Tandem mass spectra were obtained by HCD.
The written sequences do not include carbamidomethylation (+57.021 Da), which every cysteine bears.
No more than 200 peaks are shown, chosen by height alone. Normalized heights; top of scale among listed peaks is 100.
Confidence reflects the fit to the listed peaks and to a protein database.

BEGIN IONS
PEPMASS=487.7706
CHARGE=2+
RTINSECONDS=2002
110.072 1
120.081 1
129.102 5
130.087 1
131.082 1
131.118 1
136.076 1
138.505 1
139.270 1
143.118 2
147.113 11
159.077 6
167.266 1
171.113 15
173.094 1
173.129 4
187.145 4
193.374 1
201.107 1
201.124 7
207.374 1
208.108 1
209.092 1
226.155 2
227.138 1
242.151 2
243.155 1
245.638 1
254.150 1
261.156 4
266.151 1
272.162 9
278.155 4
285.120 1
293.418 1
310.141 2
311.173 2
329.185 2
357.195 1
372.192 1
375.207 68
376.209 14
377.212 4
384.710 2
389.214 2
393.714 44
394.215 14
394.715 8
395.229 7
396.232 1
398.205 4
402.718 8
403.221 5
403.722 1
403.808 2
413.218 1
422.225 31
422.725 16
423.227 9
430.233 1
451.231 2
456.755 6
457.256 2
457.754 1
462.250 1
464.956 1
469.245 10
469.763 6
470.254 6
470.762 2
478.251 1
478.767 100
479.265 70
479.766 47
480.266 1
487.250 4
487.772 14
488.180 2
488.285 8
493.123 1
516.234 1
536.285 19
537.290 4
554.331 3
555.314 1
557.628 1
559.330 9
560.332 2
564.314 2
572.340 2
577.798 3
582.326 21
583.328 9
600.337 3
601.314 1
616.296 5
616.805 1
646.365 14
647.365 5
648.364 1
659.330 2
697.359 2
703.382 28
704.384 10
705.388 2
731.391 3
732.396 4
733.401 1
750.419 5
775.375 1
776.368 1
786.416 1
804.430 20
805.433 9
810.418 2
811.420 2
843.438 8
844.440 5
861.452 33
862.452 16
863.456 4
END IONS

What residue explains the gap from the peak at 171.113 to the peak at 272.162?
gap=101.049; residue=threonine (T); residue mass=101.048

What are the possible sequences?
LGTGSAIPMK 0.99

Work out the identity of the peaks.
y1 +K = 147.11, y2 +M = 278.16, y3 +P = 375.21, y5 +AI = 559.33, y6 +S = 646.37, y7 +G = 703.38, y8 +T = 804.43, y8 2+ = 402.72, y9 +G = 861.45, b2 +LG = 171.11, b3 +T = 272.16, b4 +G = 329.19, b7 +SAI = 600.34, y1-H2O = 129.10, y1-NH3 = 130.09, y3-H2O = 357.20, y8-H2O = 786.42, y8-H2O 2+ = 393.71, y9-H2O = 843.44, y9-H2O 2+ = 422.23, b3-H2O = 254.15, b4-H2O = 311.17, b5-H2O = 398.21, b6-H2O = 469.25, b7-H2O = 582.33, b9-H2O = 810.42, a2 = 143.12, a7 = 572.34, parent-H2O 2+ = 478.77, parent 2+ = 487.77, int GT-CO = 131.08, int GT = 159.08, y3 iso1 = 376.21, y3 iso2 = 377.21, y8-H2O 2+ iso1 = 394.22, y8-H2O 2+ iso2 = 394.72, y8 2+ iso1 = 403.22, y8 2+ iso2 = 403.72, y9-H2O 2+ iso1 = 422.73, y9-H2O 2+ iso2 = 423.23, parent-H2O 2+ iso1 = 479.27, parent-H2O 2+ iso2 = 479.77, parent-H2O 2+ iso3 = 480.27, y5 iso1 = 560.33, b7-H2O iso1 = 583.33, y6 iso1 = 647.37, y6 iso2 = 648.36, y7 iso1 = 704.38, y7 iso2 = 705.39, y8 iso1 = 805.43, b9-H2O iso1 = 811.42, y9-H2O iso1 = 844.44, y9 iso1 = 862.45, y9 iso2 = 863.46

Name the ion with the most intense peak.
The m/z 478.767 peak is parent-H2O 2+, meaning the whole peptide after loss of water.

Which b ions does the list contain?
b2, b3, b4 and b7.